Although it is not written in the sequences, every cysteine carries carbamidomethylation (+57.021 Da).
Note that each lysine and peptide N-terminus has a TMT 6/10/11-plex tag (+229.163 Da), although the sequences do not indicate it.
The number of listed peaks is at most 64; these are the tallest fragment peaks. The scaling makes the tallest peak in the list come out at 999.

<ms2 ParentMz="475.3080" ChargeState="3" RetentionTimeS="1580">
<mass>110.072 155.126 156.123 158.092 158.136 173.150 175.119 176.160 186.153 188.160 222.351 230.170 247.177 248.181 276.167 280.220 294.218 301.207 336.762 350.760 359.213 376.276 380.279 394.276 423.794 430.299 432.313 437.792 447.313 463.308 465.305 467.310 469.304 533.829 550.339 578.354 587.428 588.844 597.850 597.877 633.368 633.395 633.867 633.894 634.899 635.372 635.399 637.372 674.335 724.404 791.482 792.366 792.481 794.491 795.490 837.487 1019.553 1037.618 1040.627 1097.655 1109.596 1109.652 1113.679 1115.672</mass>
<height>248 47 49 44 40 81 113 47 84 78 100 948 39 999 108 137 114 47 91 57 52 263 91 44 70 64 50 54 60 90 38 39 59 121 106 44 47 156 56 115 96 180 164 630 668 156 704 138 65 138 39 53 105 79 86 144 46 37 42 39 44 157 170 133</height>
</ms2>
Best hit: KLSSSSK
Conf.: high, 90%
Mods: only the fixed ones
Calculated monoisotopic mass: 1422.9015 Da
Mass error: +0.5 ppm
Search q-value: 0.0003
Precursor neutral mass: 1422.902 Da
Ions assigned: y1 376.28; y2 463.31; y3 550.34; y4 637.37; y5 724.40; y6 837.49; b1 587.43; b1++ 294.22; b2++ 350.76; b3++ 394.28; b4++ 437.79; prec-H2O+++ 469.30; tag ion 230.17

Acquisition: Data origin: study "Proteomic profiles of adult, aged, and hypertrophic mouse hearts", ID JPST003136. Sample species: Mus musculus. The study examines how protein isoform usage in the mouse heart changes with age and with isoproterenol-induced pathological hypertrophy, compared with the fetal gene program. Adult and aged mice of both sexes received saline or isoproterenol by osmotic pump for 7 or 14 days. Left ventricle proteomes were multiplexed with TMT 10-plex. Experimental condition: strain: C57BL/6J; material: heart left ventricle. Protease: trypsin. Fragmentation: HCD; instrument: Q Exactive.